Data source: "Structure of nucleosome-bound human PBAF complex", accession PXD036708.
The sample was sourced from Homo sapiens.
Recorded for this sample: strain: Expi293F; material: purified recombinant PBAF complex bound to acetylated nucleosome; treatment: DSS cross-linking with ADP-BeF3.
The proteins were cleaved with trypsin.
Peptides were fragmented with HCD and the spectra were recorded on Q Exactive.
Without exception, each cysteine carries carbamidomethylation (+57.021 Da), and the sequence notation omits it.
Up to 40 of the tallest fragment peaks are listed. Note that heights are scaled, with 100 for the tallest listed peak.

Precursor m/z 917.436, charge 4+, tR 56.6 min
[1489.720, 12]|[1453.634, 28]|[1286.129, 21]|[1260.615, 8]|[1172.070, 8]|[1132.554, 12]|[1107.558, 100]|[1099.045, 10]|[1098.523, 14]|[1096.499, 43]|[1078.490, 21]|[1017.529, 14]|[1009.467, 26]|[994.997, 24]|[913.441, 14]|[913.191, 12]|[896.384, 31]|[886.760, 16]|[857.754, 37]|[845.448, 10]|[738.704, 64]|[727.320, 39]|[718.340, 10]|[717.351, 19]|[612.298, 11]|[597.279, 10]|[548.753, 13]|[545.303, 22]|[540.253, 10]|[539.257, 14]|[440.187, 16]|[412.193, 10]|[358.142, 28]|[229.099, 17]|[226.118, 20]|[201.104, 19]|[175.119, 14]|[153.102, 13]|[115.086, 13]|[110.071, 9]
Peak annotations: {"175.12": "y1", "545.30": "y4", "717.35": "y6", "845.45": "y7", "1017.53": "y9", "1132.55": "y10", "1260.62": "y11", "1489.72": "y13", "995.00": "y18++", "1107.56": "y20++", "738.70": "y20+++", "1172.07": "y21++", "1286.13": "y23++", "857.75": "y23+++", "886.76": "y24+++", "440.19": "b4", "539.26": "b5", "896.38": "b9", "1009.47": "b10", "1096.50": "b11", "548.75": "b11++", "597.28": "b12++", "1453.63": "b14", "727.32": "b14++", "1099.05": "y20-NH3++", "1078.49": "b11-H2O", "412.19": "a4", "201.10": "PM-CO internal", "226.12": "PQ internal", "229.10": "PM internal", "358.14": "PME internal", "612.30": "PQGTLD internal", "110.07": "H immonium"}
Putative peptide: TSNHVGNGEISPMEPQGTLDITQQDTAKGDQLER
Estimated probability: 0.99
Alternative assignments: none in contention
Modifications: none
Chemical formula: C150H244N46O59S
Explained intensity: 90%
Bond coverage: 17 of 33
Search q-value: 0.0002
Protein match: AT-rich interactive domain-containing protein 2 (ARID2, Q68CP9)
Organism: Homo sapiens
Precursor neutral mass: 3665.715 Da
Residues the ladder does not order: T1-H4, G6-E9, P15-Q16, G17-I21, T22-Q23, T26-A27, G29-D30, Q31-E33